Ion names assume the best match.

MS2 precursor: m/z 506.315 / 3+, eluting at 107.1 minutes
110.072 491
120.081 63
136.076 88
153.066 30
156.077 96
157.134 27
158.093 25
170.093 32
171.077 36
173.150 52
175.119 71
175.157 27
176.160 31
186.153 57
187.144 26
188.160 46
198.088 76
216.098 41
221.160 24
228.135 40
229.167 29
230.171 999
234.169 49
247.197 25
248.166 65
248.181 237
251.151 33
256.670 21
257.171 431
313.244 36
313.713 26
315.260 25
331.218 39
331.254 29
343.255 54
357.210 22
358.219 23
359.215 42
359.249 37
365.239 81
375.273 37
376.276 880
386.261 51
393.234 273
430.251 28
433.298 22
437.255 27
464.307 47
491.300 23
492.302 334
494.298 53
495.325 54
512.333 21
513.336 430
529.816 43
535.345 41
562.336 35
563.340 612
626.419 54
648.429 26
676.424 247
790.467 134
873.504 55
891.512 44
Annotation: 376.276 y1 +K(+229.16), 513.336 y2 +H, 257.171 y2^2+, 626.419 y3 +L, 313.713 y3^2+, 393.234 b1 +(+229.16)-Y, 492.302 b2 +V, 563.340 b3 +A, 676.424 b4 +L, 790.467 b5 +N, 891.512 b6 +T, 359.249 y1-NH3, 495.325 y2-H2O, 873.504 b6-H2O, 365.239 a1, 464.307 a2, 535.345 a3, 648.429 a4, 198.088 int NT-H2O, 216.098 int NT, 228.135 int LN, 251.151 int LH, 110.072 immonium H, 136.076 immonium Y, 230.171 intact tag
Interpretation: (+229.16)-YVALNTLHK(+229.16) - 0.99
Molecular formula: C65[13C]8H119N15[15N]2O17
Calculated monoisotopic mass: 1515.9179 Da
Bond coverage: 8 of 8
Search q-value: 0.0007
Observed mass: 1515.923 Da

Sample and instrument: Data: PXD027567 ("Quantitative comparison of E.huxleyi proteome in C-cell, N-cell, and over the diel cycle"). organism=Emiliania huxleyi. Cleaved with trypsin. The fragmentation method was HCD, and the measurements were made on Q Exactive HF.